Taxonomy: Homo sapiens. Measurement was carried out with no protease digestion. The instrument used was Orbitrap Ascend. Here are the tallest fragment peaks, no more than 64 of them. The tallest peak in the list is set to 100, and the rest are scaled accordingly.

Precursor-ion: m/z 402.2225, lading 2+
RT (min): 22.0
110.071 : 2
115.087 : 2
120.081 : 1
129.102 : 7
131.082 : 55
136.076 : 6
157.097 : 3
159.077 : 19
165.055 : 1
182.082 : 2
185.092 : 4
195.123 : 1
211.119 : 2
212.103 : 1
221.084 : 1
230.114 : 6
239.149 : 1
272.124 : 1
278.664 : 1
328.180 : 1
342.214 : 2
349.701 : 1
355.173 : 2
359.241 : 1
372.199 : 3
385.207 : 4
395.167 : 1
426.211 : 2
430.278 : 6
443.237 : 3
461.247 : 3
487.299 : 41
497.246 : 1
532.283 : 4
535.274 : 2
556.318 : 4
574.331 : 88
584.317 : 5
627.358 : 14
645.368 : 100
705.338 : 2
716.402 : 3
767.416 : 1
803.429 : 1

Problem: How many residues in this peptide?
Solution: 9 residues.

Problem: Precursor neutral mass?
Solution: The neutral mass is 802.430 Da, from (m/z − 1.00728) × 2.

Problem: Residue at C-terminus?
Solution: L/I, that is, leucine or isoleucine.

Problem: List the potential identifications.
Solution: SAASGARAL [99%]

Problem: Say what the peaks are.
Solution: {"359.24": "y(3)", "430.28": "y(4)", "487.30": "y(5)", "574.33": "y(6)", "645.37": "y(7)", "716.40": "y(8)", "159.08": "b(2)", "230.11": "b(3)", "342.21": "y(3)-NH3", "556.32": "y(6)-H2O", "278.66": "y(6)-H2O^2", "627.36": "y(7)-H2O", "349.70": "y(8)-H2O^2", "212.10": "b(3)-H2O", "131.08": "a(2)", "372.20": "int SGAR"}

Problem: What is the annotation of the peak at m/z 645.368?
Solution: Identity of m/z 645.368: y(7) - the last 7 residues (ASGARAL), charge 1+.

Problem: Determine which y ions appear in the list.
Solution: y3, y4, y5, y6, y7 and y8.

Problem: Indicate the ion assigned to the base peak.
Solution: At m/z 645.368: y(7), corresponding to the last 7 residues (ASGARAL), charge 1+.

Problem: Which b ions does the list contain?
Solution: b2 and b3.